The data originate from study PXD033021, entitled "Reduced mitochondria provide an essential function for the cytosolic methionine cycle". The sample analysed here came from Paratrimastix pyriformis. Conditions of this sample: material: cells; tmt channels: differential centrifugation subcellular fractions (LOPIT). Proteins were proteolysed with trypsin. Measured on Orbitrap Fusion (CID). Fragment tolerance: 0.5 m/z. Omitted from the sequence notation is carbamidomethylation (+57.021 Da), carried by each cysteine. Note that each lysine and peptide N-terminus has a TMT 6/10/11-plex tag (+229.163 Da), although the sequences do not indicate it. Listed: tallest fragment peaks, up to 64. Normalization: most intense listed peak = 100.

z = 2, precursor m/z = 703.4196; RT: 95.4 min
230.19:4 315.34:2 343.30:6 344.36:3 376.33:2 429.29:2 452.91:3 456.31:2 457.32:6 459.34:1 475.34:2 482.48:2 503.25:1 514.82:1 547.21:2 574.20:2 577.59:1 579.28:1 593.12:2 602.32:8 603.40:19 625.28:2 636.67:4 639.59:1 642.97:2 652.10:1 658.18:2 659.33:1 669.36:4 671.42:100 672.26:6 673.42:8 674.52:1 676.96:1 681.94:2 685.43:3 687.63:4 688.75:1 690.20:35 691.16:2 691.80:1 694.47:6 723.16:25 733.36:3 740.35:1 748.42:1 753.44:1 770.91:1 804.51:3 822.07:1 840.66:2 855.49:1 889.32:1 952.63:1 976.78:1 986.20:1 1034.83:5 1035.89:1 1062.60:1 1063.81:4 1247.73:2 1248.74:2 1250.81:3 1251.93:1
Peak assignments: y3 636.67; y4 733.36; y5 804.51; b1 343.30; b3 602.32; b4 673.42; prec-H2O++ 694.47; b4 isotope 674.52
Suggested sequence: LCVAPIM[+15.9949]K
Confidence: high, 90%
Modifications: oxidation on M7
Formula: C57[13C]8H114N12[15N]2O15S2
Calculated monoisotopic mass: 1404.8239 Da
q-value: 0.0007
Order not shown by the fragments: C2-V3, I6-K8